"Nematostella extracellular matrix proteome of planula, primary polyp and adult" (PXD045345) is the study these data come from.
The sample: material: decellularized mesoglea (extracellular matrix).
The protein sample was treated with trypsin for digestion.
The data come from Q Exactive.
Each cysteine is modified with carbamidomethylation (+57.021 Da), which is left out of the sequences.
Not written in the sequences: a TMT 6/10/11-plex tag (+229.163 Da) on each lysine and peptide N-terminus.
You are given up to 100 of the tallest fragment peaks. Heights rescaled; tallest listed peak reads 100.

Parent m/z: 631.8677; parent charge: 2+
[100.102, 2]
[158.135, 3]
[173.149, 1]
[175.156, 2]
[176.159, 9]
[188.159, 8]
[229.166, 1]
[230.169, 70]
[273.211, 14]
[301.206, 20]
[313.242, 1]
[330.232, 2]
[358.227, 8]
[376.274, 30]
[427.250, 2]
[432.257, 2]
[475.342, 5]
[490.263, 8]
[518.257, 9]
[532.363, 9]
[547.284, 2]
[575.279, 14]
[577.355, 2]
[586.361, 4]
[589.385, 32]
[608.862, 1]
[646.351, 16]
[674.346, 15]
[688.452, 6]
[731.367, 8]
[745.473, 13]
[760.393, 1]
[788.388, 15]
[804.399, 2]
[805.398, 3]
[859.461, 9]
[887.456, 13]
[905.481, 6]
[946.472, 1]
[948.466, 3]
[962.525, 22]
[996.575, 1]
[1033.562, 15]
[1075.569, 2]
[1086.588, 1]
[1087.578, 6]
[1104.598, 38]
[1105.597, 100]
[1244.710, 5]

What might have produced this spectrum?
AGCGVGGVK
Probability: 99%

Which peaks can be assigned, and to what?
230.169 intact tag, 273.211 a1+, 301.206 b1+, 330.232 a2+, 358.227 b2+, 376.274 y1+, 475.342 y2+, 490.263 a3+, 518.257 b3+, 532.363 y3+, 547.284 a4+, 575.279 b4+, 589.385 y4+, 646.351 a5+, 674.346 b5+, 688.452 y5+, 731.367 b6+, 745.473 y6+, 760.393 a7+, 788.388 b7+, 859.461 a8+, 887.456 b8+, 962.525 y8+

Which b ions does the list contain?
b1, b2, b3, b4, b5, b6, b7 and b8.

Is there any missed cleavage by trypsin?
No missed cleavages.